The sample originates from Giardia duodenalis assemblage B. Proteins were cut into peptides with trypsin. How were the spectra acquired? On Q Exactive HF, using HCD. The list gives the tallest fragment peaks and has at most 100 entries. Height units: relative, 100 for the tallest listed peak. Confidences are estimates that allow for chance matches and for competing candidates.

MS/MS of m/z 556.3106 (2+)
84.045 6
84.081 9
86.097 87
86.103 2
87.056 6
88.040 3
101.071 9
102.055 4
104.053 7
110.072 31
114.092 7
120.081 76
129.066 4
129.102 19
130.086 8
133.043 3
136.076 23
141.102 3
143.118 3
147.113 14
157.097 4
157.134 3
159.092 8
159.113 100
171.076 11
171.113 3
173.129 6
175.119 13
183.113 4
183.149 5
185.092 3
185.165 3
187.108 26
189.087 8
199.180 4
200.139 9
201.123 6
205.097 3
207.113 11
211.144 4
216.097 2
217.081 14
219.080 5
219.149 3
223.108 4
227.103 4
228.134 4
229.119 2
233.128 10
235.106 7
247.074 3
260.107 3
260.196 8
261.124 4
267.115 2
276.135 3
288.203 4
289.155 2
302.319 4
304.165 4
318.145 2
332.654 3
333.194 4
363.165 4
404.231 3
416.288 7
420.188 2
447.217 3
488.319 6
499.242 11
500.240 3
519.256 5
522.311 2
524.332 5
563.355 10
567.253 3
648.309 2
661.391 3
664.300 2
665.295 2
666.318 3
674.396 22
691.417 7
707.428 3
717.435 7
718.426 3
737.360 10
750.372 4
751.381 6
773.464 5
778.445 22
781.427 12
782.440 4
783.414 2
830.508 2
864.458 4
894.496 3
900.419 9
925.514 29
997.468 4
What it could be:
1. SVFSQFGVIK	very high, 99%
Modifications: none
Chemical formula: C53H82N12O14
Theoretical neutral mass: 1110.6073 Da
Matched intensity: 53%
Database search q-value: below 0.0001
Precursor neutral mass: 1110.607 Da
Residues the ladder does not order: S1-V2, G7-V8
Peak annotations: a2 = 159.113; imm(L/I) = 86.097; imm(F) = 120.081; y8 = 925.514; b2 = 187.108; y7 = 778.445; y1-H2O = 129.102; y1 = 147.113; internal FS-CO = 207.113; y5 = 563.355; imm(K-NH3) = 84.081; imm(Q) = 101.071; y1-NH3 = 130.086; y2 = 260.196; y4 = 416.288; internal FS = 235.106; y6 = 691.417; imm(Q-NH3) = 84.045; internal FGV = 304.165; internal FSQ = 363.165; internal GV = 157.097; internal FG = 205.097; internal QF = 276.135; internal SQ = 216.097; internal SQFG = 420.188